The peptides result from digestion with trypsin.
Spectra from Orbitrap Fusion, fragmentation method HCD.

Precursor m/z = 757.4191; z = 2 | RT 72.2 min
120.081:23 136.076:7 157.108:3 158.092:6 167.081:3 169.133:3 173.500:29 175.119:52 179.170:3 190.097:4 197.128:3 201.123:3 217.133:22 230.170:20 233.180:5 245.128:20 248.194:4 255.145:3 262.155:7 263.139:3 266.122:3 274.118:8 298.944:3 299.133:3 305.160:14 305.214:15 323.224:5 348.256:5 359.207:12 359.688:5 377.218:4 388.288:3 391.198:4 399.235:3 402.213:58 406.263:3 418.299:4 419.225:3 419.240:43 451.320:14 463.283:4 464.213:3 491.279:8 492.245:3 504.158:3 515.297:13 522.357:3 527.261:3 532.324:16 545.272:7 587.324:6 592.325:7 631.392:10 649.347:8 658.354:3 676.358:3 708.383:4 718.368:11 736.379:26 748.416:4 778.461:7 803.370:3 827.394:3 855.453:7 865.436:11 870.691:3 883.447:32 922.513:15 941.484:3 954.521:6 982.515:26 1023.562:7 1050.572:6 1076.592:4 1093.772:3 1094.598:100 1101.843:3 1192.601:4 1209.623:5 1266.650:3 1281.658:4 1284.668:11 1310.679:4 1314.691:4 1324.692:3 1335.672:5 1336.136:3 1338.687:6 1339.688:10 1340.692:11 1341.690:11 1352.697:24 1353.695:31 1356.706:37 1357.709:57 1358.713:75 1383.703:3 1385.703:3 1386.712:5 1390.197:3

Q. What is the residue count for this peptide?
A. The peptide is 11 residues long.

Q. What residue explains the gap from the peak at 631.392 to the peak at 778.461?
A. gap=147.069; residue=phenylalanine (F); residue mass=147.068

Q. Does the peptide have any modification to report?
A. Reportable modification: yes; a TMTpro tag on the N-terminus.

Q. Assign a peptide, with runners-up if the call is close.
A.
1) (tmtpro)-DATGSFVLPFR (confidence 99%)

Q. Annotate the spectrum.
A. imm. F 120.08, y1-H2O 157.11, y1-NH3 158.09, y1 175.12, int PF-CO 217.13, int PF 245.13, y2-NH3 305.16, intact tag 305.21, int GSFV 391.20, y3-NH3 402.21, y3 419.24, a2 463.28, b2 491.28, y4-NH3 515.30, y4 532.32, b3 592.33, y5 631.39, b4 649.35, a5 708.38, b5-H2O 718.37, b5 736.38, p-H2O 2+ 748.42, y6 778.46, a6 855.45, b6-H2O 865.44, b6 883.45, y8 922.51, a7 954.52, b7 982.52, y9 1023.56, y10-H2O 1076.59, y10 1094.60

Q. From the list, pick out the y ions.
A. y1, y3, y4, y5, y6, y8, y9 and y10.

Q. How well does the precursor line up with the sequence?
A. The calculated value is m/z 757.4203, and the resulting error is -1.6 ppm.